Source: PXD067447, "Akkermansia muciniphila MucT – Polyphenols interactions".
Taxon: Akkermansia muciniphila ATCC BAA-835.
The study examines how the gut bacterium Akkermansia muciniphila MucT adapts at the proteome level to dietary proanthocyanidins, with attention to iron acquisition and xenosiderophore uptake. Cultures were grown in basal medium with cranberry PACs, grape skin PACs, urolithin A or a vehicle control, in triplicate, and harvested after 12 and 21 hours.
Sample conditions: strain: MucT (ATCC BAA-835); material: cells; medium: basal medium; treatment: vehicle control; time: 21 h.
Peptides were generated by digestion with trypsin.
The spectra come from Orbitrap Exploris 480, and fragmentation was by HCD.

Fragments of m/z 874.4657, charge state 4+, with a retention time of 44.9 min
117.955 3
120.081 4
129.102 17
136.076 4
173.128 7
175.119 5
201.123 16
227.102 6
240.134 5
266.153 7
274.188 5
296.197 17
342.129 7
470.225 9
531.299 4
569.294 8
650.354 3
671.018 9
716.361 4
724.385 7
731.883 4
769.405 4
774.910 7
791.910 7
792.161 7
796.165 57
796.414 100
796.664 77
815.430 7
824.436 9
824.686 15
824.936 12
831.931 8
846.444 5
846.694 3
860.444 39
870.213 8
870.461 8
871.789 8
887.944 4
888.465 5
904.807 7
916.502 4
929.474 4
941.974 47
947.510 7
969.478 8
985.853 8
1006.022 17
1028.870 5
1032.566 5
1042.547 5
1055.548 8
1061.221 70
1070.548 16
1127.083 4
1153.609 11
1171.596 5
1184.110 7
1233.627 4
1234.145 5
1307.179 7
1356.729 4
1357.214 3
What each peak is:
y1 +R 175.119
y4 +EAR 531.299
y4 2+ 266.153
y14 2+ 724.385
y15 2+ +T 774.910
y16 2+ +N 831.931
y17 2+ +G 860.444
y18 2+ +Y 941.974
y19 2+ +K 1006.022
y19 3+ 671.018
y20 2+ +E 1070.548
y21 2+ +I 1127.083
y22 2+ +N 1184.110
y23 2+ +V 1233.627
y24 2+ +F 1307.179
y24 3+ 871.789
y25 2+ +V 1356.729
y25 3+ 904.807
y26 3+ +K 947.510
y27 3+ +D 985.853
y28 3+ +E 1028.870
y29 3+ +P 1061.221
y29 4+ 796.165
y30 4+ +I 824.436
b2 +LS 201.123
b30 3+ 1055.548
b3-H2O 296.197
a2 173.128
parent-NH3 4+ 870.213
int. PE 227.102
int. PED 342.129
int. PEDK 470.225
int. PEDKV 569.294
int. PEDKVF 716.361
imm F 120.081
imm Y 136.076
y29 4+ isotope 796.414
y29 4+ 2nd isotope 796.664
y30 4+ isotope 824.686
y30 4+ 2nd isotope 824.936
parent-NH3 4+ isotope 870.461
Proposed peptide: LSIPEDKVFVNIEKYGNTSAAAVAIAFDEARR
Estimated confidence: confident, 99%
Explained intensity: 84%
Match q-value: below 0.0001
Precursor neutral mass: 3493.834 Da